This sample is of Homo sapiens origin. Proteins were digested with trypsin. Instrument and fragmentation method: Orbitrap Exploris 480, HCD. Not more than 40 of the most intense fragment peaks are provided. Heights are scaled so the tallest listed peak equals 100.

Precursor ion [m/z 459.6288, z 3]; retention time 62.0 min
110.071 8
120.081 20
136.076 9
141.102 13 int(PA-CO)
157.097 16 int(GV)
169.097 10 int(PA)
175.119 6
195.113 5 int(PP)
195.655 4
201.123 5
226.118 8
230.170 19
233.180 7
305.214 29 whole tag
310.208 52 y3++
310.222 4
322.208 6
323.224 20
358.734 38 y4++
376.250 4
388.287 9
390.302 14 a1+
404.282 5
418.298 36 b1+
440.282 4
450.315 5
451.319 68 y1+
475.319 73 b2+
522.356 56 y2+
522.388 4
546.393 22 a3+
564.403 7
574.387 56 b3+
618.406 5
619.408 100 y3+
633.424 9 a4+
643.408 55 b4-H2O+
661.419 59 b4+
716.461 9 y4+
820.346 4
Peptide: [+304.2071]-IGVSPPAK[+304.2071]
Certainty: 99%
Chemical formula: C51[13C]14H111N11[15N]4O16
Mass error: -2.8 ppm
Share of listed intensity explained: 82%
Bonds covered: 7 of 7
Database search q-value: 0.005
Species: Homo sapiens
Neutral mass: 1375.865 Da